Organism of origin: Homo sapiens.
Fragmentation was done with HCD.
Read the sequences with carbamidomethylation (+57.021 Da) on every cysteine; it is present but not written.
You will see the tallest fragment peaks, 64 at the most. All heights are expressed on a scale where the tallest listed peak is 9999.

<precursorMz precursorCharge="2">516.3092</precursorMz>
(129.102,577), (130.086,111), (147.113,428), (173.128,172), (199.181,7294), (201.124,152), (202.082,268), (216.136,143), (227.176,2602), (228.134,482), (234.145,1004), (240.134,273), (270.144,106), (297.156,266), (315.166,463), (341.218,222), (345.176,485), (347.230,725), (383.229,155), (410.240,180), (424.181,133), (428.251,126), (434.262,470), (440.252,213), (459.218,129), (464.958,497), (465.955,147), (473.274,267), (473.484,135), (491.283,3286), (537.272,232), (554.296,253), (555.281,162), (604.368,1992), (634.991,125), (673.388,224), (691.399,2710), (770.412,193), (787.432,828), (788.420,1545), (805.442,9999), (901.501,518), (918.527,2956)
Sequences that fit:
- ILNSIGSLSK	very high, 99%
Modified residues: none
Elemental formula: C45H82N12O15
Protein's organism: Homo sapiens
Precursor neutral mass: 1030.604 Da
Residues the ladder does not order: none
Fragment annotation:
* 129.102 = y1-H2O+
* 130.086 = y1-NH3+
* 147.113 = y1+
* 173.128 = internal-SI-CO
* 199.181 = a2+
* 201.124 = internal-SI
* 202.082 = internal-NS
* 216.136 = y2-H2O+
* 227.176 = b2+
* 228.134 = internal-LN
* 234.145 = y2+
* 297.156 = internal-LNS-H2O
* 315.166 = internal-LNS
* 341.218 = b3+
* 345.176 = internal-SIGS
* 347.230 = y3+
* 410.240 = b4-H2O+
* 428.251 = b4+
* 434.262 = y4+
* 473.274 = y5-H2O+
* 491.283 = y5+
* 604.368 = y6+
* 673.388 = y7-H2O+
* 691.399 = y7+
* 787.432 = y8-H2O+
* 788.420 = y8-NH3+
* 805.442 = y8+
* 901.501 = y9-NH3+
* 918.527 = y9+